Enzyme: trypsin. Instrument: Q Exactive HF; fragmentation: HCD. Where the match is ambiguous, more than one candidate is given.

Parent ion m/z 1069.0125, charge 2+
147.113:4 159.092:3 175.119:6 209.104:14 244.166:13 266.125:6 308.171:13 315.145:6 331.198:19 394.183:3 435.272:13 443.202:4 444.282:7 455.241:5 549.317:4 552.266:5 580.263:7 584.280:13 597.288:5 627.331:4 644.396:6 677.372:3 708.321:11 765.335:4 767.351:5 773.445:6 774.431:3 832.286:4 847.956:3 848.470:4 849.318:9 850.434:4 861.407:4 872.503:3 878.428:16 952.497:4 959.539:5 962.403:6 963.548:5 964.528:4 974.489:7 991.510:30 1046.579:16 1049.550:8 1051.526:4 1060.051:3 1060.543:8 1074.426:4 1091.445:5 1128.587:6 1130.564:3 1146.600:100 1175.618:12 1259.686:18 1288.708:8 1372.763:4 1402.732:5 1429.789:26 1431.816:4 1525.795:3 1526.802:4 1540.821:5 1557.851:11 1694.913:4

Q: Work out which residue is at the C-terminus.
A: K, lysine.

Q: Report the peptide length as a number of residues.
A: Number of residues: 19.

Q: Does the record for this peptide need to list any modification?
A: Yes, trioxidation on C6.

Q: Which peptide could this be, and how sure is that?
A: AHVFEC(+47.98)NLESSVESIISPK
Match probability: 90%
Other possibilities: nothing close

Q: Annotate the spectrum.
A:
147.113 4 y1
159.092 3 none
175.119 6 none
209.104 14 b2
244.166 13 y2
266.125 6 none
308.171 13 b3
315.145 6 none
331.198 19 y3
394.183 3 none
435.272 13 none
443.202 4 none
444.282 7 y4
455.241 5 b4
549.317 4 none
552.266 5 none
580.263 7 none
584.280 13 b5
597.288 5 none
627.331 4 none
644.396 6 y6
677.372 3 none
708.321 11 none
765.335 4 none
767.351 5 none
773.445 6 y7
774.431 3 none
832.286 4 b7-NH3
847.956 3 none
848.470 4 none
849.318 9 b7
850.434 4 none
861.407 4 none
872.503 3 y8
878.428 16 none
952.497 4 none
959.539 5 y9
962.403 6 b8
963.548 5 none
964.528 4 none
974.489 7 none
991.510 30 none
1046.579 16 y10
1049.550 8 none
1051.526 4 none
1060.051 3 none
1060.543 8 none
1074.426 4 b9-NH3
1091.445 5 b9
1128.587 6 none
1130.564 3 none
1146.600 100 none
1175.618 12 y11
1259.686 18 none
1288.708 8 y12
1372.763 4 none
1402.732 5 y13
1429.789 26 none
1431.816 4 none
1525.795 3 none
1526.802 4 none
1540.821 5 none
1557.851 11 none
1694.913 4 none

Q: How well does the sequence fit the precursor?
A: m/z (calc) = 1069.0095; error = +2.8 ppm.

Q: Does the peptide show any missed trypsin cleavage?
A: Zero missed sites.

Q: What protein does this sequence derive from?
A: Double-strand-break repair protein rad21 homolog (RAD21, O60216), residues 30 to 48.

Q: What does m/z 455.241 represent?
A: Ion b4 is the peak at m/z 455.241: the first 4 residues (AHVF), charge 1+.